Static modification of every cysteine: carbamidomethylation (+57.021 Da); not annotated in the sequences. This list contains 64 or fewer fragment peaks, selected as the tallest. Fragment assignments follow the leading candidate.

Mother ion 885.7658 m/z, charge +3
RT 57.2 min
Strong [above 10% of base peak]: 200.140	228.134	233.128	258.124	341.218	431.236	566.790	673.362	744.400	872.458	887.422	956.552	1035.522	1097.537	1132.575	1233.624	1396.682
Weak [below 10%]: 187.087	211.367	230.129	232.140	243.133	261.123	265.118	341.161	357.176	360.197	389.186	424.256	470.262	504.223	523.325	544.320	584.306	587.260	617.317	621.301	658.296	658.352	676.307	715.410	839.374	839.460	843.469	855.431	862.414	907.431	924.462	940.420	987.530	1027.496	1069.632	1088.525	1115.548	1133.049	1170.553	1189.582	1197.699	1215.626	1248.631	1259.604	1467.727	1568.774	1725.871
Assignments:
ion	m/z
y2 +GR	232.140
y3 +Q	360.197
y4 +A	431.236
y5 +I	544.320
y6 +E	673.362
y7 +A	744.400
y8 +Q	872.458
y9 +Y	1035.522
y10 +P	1132.575
y10²⁺	566.790
y11 +T	1233.624
y11²⁺	617.317
y12 +Y	1396.682
y13 +A	1467.727
y14 +T	1568.774
b2 +NI	228.134
b3 +L	341.218
b4 +E	470.262
b5 +N	584.306
b8 +PGW	924.462
b11 +YTA	1259.604
y8-NH3	855.431
y10-NH3	1115.548
y18-H2O²⁺	1027.496
b8-NH3	907.431
b10-H2O	1170.553
a2	200.140
internal PY-CO	233.128
internal LE	243.133
internal PY	261.123
internal YT	265.118
internal PGW	341.161
internal LEN	357.176
internal PGWY	504.223
internal PGWYTA	676.307
Candidate: NILENPGWYTAYTPYQAEIAQGR, probability 0.99
Chemical formula: C121H175N31O37
Monoisotopic mass: 2654.2765 Da
Precursor mass error: -0.4 ppm
Share of listed intensity explained: 69%
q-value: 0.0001
Source protein: Glycine dehydrogenase (decarboxylating) (gcvP, P74416)
Taxon: Synechocystis sp.
Order taken from the database: N1-I2, P6-W8, G22-R23

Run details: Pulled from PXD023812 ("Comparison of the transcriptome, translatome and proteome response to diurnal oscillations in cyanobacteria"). Sample: Synechocystis sp. PCC 6803 substr. GT-I. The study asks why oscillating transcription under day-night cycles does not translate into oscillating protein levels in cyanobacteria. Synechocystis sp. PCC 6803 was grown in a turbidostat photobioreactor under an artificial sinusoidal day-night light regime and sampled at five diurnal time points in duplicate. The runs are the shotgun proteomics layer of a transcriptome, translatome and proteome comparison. Bead-beating lysis in 8 M urea/TEAB, DTT/CAA reduction-alkylation, Lys-C then trypsin digestion, C18 Sep-Pak cleanup; nanoLC on 50 cm C18 column, 90 min gradient, Q Exactive HF data-dependent Top 8 acquisition. The peptides result from digestion with trypsin. Instrument: Q Exactive HF (fragmentation by HCD).